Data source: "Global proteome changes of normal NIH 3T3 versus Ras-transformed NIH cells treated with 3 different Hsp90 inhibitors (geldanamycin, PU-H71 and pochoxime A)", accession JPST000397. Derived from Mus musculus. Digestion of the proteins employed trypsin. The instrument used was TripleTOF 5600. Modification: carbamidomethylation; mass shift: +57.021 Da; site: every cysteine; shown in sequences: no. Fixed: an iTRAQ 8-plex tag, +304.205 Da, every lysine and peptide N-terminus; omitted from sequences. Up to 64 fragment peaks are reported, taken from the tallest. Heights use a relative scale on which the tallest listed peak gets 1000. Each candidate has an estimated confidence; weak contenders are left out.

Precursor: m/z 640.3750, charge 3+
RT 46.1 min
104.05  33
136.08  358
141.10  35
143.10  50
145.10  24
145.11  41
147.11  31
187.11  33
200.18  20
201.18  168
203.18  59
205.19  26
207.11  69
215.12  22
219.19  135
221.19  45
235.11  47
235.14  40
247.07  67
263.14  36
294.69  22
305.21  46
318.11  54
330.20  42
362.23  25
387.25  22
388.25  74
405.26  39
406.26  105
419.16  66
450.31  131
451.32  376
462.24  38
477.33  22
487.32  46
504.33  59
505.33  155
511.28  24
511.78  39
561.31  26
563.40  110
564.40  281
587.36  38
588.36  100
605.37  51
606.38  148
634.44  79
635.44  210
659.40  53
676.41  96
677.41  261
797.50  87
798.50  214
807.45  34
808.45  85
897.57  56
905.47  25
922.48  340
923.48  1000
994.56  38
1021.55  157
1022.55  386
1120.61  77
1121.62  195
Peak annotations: 451.32: y1 +K, 564.40: y2 +L, 635.44: y3 +A, 798.50: y4 +Y, 897.57: y5 +V, 406.26: b1 +T, 505.33: b2 +V, 606.38: b3 +T, 677.41: b4 +A, 808.45: b5 +M, 923.48: b6 +D, 1022.55: b7 +V, 1121.62: b8 +V, 487.32: b2-H2O, 588.36: b3-H2O, 659.40: b4-H2O, 905.47: b6-H2O, 477.33: a2, 994.56: a7, 207.11: internal-YA-CO, 235.11: internal-YA, 235.14: internal-VY-CO, 247.07: internal-MD, 263.14: internal-VY, 318.11: internal-AMD, 419.16: internal-TAMD, 104.05: immonium M, 136.08: immonium Y, 305.21: whole tag
Top hit: TVTAMDVVYALK
Estimated confidence: 0.99
Modified residues: only the fixed ones
Calculated mass: 1918.1059 Da
Precursor mass error: -1.4 ppm
Matched intensity: 67%
Precursor neutral mass: 1918.103 Da
Residues the ladder does not order: none